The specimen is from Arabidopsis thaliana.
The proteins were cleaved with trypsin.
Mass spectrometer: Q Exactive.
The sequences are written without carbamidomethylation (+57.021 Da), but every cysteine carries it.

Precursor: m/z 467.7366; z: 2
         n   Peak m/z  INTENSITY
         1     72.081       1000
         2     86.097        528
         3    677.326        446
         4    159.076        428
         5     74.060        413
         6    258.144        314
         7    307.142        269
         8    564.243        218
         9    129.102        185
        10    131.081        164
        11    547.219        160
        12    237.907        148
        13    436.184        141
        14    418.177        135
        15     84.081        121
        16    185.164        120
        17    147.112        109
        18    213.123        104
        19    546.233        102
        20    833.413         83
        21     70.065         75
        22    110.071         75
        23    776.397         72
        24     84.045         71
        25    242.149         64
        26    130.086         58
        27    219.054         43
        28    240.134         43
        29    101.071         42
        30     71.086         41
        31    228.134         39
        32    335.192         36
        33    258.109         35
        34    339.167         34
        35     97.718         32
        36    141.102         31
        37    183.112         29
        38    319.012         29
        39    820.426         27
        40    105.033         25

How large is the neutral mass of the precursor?
Evaluating 2 × (m/z − 1.00728) gives 933.459 Da.

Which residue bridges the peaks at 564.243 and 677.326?
The distance between the peaks is 113.083, which fits the residue mass of leucine or isoleucine (L/I), 113.084.

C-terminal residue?
K, that is, lysine.

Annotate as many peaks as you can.
imm V at 72.081; a1 at 74.060; imm E-H2O at 84.045; imm K-NH3 at 84.081; imm L/I at 86.097; imm Q at 101.071; y1-H2O at 129.102; y1-NH3 at 130.086; a2 at 131.081; y1 at 147.112; b2 at 159.076; b3-H2O at 240.134; int IQ at 242.149; int QE at 258.109; b3 at 258.144; y2 at 307.142; y5 2+ at 339.167; y3-H2O at 418.177; y3 at 436.184; y4-H2O at 546.233; y4-NH3 at 547.219; y4 at 564.243; y5 at 677.326; y6 at 776.397; y7 at 833.413

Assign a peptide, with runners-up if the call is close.
TGVIQECK (99%)

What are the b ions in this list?
b2 and b3.

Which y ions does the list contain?
y1, y2, y3, y4, y5, y6 and y7.

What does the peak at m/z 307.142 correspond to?
Ion: y2. m/z: 307.142. Corresponds to the last 2 residues (CK), charge 1+.

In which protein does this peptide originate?
Ribosomal protein S21 family protein (GHS1, A0A1I9LRJ3), residues 111 to 118; the same sequence is also encoded elsewhere (other genes: 4).